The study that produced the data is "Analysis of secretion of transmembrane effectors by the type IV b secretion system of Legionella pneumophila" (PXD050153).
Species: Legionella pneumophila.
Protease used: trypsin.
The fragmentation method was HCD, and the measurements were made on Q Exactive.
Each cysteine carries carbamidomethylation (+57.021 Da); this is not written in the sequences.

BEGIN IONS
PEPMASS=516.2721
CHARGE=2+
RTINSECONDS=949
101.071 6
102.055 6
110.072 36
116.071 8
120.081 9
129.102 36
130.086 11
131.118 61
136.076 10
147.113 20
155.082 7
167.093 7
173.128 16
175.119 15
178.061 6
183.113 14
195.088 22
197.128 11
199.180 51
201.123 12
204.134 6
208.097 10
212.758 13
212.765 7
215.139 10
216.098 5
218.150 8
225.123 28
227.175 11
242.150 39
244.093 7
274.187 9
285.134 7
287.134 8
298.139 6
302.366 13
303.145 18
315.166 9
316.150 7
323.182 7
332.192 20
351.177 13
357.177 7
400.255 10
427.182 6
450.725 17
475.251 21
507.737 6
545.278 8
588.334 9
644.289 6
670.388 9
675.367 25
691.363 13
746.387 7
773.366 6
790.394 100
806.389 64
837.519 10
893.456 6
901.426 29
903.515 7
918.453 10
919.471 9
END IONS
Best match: LQDSLE(me)NAK
Certainty: 90%
Other possibilities: nothing close
Molecular formula: C43H74N12O17
Calculated monoisotopic mass: 1030.5295 Da
Mass error: +0.2 ppm
Cleavages seen: 8 of 8
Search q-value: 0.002
Protein's organism: Legionella pneumophila
Neutral mass: 1030.530 Da
Order not fixed by the main ion series: none
Ions assigned: 790.394 (y7); 242.150 (b2); 129.102 (y1-H2O); 901.426 (y8-NH3); 225.123 (b2-NH3); 675.367 (y6); 475.251 (y4); 332.192 (y3); 147.113 (y1); 450.725 (y8-H2O++); 201.123 (y2-NH3); 130.086 (y1-NH3); 918.453 (y8); 588.334 (y5); 315.166 (y3-NH3); 218.150 (y2); 316.150 (internal-DSL); 357.177 (b3); 298.139 (internal-DSL-H2O); 427.182 (b4-NH3); 101.071 (imm. Q); 773.366 (y7-NH3)